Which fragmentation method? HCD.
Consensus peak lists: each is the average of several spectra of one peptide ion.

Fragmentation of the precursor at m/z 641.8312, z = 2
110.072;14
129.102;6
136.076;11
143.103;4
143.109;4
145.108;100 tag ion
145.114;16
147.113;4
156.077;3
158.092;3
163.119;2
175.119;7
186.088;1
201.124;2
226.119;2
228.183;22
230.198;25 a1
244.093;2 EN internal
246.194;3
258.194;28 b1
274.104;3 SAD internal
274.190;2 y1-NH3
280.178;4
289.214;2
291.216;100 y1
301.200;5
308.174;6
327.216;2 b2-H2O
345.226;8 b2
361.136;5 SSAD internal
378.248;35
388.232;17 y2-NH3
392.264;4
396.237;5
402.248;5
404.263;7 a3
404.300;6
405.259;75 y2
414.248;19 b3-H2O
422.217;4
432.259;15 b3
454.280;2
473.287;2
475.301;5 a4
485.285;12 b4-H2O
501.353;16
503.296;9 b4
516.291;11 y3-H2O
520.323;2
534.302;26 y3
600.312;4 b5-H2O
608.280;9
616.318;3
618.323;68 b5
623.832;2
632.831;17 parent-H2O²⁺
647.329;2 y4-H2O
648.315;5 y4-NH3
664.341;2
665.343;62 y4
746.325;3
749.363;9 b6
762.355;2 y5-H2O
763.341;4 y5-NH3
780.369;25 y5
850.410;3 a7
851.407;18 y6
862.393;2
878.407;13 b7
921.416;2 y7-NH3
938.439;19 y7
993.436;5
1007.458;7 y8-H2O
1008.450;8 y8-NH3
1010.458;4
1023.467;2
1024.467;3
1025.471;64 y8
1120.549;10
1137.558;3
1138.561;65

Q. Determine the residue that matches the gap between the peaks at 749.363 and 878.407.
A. The spacing comes out at 129.044. That corresponds to glutamate (E), residue mass 129.043.

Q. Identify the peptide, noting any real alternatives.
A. [iTRAQ4plex]-LSSADMENK[iTRAQ4plex]
Probability correct: 0.99
Competing matches: none

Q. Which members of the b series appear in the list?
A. b1, b2, b3, b4, b5, b6 and b7.

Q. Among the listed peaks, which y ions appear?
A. y1, y2, y3, y4, y5, y6, y7 and y8.

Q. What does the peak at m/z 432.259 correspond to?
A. The peak at m/z 432.259 comes from b3, that is, the first 3 residues (LSS), charge 1+.